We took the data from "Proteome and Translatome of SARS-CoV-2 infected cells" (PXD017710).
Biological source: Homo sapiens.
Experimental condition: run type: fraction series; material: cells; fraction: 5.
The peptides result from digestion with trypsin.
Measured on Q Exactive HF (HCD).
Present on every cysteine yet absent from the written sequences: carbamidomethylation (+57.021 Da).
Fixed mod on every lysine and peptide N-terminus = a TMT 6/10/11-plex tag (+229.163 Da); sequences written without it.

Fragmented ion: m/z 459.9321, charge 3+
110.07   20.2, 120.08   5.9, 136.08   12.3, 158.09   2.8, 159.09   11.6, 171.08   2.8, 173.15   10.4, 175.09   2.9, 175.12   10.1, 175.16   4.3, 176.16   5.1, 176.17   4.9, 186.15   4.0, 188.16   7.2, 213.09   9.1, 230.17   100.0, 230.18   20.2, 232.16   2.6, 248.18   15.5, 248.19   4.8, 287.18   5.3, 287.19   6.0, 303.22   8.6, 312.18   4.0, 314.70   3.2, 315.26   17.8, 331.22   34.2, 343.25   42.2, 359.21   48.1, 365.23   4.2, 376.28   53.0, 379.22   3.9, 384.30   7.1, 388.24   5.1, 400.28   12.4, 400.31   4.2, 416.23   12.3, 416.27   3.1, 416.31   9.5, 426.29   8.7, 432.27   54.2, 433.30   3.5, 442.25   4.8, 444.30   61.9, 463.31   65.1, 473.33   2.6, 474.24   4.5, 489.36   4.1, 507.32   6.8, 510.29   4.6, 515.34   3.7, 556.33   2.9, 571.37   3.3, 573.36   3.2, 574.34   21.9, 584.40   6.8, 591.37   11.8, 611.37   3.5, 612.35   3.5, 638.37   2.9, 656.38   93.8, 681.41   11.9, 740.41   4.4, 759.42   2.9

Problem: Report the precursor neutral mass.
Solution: It comes to 1376.774 Da, via (m/z − 1.00728) × 3.

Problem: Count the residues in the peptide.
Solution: Residues: 8.

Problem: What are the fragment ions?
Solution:
- int PD, 213.09
- intact tag, 230.17
- y2++, 232.16
- y3-H2O++, 287.18
- a1, 315.26
- b1, 343.25
- y1, 376.28
- a2, 416.31
- b2-H2O, 426.29
- b2, 444.30
- y2, 463.31
- y3-H2O, 573.36
- y3-NH3, 574.34
- y3, 591.37
- b4-H2O, 638.37
- b4, 656.38

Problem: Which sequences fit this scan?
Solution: LTPDMQSK
Reliability: very strong

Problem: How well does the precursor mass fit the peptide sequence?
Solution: Compared with the calculated m/z (459.9319), the error amounts to +0.4 ppm.

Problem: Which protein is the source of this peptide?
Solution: VIP36-like protein (LMAN2L, Q9H0V9), residues 87 to 94.

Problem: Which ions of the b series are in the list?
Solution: b1, b2 and b4.